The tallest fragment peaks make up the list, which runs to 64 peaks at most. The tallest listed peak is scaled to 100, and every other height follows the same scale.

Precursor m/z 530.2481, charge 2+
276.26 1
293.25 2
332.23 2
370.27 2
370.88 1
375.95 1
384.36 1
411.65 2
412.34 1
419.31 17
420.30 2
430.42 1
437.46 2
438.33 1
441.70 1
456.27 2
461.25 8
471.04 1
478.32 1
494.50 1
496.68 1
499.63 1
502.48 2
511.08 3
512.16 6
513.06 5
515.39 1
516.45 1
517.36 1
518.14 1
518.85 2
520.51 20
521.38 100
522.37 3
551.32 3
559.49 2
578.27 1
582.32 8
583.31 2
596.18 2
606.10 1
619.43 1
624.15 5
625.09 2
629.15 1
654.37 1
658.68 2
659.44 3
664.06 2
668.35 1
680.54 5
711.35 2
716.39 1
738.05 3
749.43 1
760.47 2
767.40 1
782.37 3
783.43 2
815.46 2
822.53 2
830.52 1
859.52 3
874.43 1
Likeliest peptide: QGYEYPFR
Posterior probability: 98%
Molecular formula: C50H66N12O14
Theoretical neutral mass: 1058.4821 Da
Precursor mass error: -0.5 ppm
Explained intensity: 55%
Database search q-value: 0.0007
Peak identities: {"419.31": "y3", "582.32": "y4", "711.35": "y5", "332.23": "b3-NH3", "461.25": "b4-NH3", "624.15": "b5-NH3", "521.38": "prec-H2O++", "420.30": "y3 M+1", "583.31": "y4 M+1", "625.09": "b5-NH3 M+1"}

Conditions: The sample under study is from Magallana gigas. Conditions of this sample: material: gill mitochondria; extract: phosphoprotein-enriched mitochondrial proteins. The sample was digested using trypsin. The fragment scans are low resolution (about ±0.5 m/z).